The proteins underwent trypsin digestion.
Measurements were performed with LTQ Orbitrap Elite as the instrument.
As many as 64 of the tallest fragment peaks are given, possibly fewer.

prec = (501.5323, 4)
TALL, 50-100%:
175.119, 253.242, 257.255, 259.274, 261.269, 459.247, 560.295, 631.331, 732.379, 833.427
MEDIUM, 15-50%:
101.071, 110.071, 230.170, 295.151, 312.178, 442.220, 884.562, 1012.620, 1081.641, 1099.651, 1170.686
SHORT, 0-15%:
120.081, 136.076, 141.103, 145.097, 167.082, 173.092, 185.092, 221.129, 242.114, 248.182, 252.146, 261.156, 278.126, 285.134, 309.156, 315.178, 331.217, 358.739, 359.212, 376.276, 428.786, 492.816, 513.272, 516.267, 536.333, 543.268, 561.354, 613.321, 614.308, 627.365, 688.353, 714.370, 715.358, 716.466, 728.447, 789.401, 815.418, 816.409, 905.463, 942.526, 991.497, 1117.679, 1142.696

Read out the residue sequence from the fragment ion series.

Taking the precursor at m/z 501.5323 with its charge of 4+, we get a neutral mass of 2002.100 Da.

Reading from the C-terminal end, the y series starts at water plus a proton (19.018):
y1 175.119: +156.101 = R
y2 312.178: +137.059 = H
y3 459.247: +147.069 = F
y4 560.295: +101.048 = T
y5 631.331: +71.036 = A
y6 732.379: +101.048 = T
y7 833.427: +101.048 = T
y9 991.497: +158.070 = possibly A + S, or G + T
Subtracting the last y ion from MH+: 1011.61 = an unresolved gap

b series, read from the N-terminus, starting from a proton (1.007):
b1 359.212: +358.205 = E with the terminal +229.16
b2 716.466: +357.254 = K(+229.16)
b4 884.562: +168.096 = possibly A + P
b5 1012.620: +128.058 = Q
b6 1099.651: +87.031 = S
b7 1170.686: +71.035 = A

Together the steps give [TMT6plex]-EK[TMT6plex][168.096 Da]QSATTATFHR, with each open stretch written as its mass.

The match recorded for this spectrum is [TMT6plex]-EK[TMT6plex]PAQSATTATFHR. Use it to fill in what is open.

- PA: calculated 168.090, observed 168.096
Whole peptide: calculated 2002.100 Da, measured 2002.100.

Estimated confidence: very strong
Fragment assignments:
imm. Q: 101.071
imm. H: 110.071
imm. F: 120.081
AT-CO internal: 145.097
AT internal: 173.092
y1+: 175.119
intact tag: 230.170
FH internal: 285.134
y2-NH3+: 295.151
y2+: 312.178
a1+: 331.217
b2++: 358.739
b1+: 359.212
y3-NH3+: 442.220
y3+: 459.247
y4-NH3+: 543.268
y4+: 560.295
y5-H2O+: 613.321
y5-NH3+: 614.308
b8-H2O++: 627.365
y5+: 631.331
y6-H2O+: 714.370
y6-NH3+: 715.358
b2+: 716.466
y6+: 732.379
y7-H2O+: 815.418
y7+: 833.427
b4+: 884.562
y9+: 991.497
b5+: 1012.620
b6-H2O+: 1081.641
b6+: 1099.651
a7+: 1142.696
b7+: 1170.686